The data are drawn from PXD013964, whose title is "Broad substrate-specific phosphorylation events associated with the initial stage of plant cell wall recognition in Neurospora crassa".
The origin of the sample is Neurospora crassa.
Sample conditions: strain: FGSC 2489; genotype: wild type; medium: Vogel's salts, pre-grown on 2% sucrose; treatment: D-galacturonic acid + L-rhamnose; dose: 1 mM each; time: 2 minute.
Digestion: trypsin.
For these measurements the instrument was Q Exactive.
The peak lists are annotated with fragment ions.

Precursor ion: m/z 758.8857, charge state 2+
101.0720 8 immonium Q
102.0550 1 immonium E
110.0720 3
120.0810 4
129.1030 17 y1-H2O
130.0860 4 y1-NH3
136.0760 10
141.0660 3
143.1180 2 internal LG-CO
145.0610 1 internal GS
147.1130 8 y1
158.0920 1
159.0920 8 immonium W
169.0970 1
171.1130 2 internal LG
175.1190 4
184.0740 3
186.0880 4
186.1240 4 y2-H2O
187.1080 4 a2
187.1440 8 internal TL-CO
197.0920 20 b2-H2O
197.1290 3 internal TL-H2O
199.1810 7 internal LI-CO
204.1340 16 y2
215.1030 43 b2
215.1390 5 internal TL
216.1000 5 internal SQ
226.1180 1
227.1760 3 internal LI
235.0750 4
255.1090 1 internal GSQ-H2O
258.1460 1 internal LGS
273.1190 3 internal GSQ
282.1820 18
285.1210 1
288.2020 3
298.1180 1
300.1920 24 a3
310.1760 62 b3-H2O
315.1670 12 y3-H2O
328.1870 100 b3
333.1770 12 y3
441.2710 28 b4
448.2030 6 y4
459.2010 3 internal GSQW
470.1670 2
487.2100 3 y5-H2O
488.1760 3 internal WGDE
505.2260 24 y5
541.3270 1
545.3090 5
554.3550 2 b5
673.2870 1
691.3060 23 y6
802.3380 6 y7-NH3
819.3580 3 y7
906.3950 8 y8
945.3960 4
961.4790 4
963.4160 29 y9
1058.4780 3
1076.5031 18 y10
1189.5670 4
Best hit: (ac)-ATLILGSQWGDEGK
Confidence: firm
Mods: acetylation on the N-terminus
Formula: C67H105N17O23
Calculated mass: 1515.7569 Da
Error: -0.1 ppm
Explained intensity: 86%
Bonds covered: 12 of 13
From protein: Adenylosuccinate synthetase (NCU09789, Q7S604)
Protein positions: 2-15
Measured neutral mass: 1515.757 Da
Order not shown by the fragments: A1-T2